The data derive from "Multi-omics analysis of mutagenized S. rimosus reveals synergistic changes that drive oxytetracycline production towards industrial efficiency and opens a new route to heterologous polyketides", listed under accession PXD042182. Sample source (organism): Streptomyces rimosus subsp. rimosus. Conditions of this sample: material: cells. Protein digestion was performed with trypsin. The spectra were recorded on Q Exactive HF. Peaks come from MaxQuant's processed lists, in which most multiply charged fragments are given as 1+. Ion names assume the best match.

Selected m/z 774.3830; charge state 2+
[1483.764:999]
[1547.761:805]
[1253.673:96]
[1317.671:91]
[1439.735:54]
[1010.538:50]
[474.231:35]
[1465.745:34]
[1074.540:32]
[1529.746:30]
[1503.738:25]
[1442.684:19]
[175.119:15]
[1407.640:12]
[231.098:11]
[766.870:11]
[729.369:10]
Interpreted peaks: y(1) +R at 175.119, y(12) at 1074.540, y(14) +SR at 1317.671, b(2) +TE at 231.098, b(4) +SR at 474.231, y(9)-64 at 729.369, y(12)-64 at 1010.538, y(14)-64 at 1253.673, precursor at 1547.761
Suggested sequence: TESRPLAGAGAGAM[Oxidation]SR 0.60
Observed mass: 1546.751 Da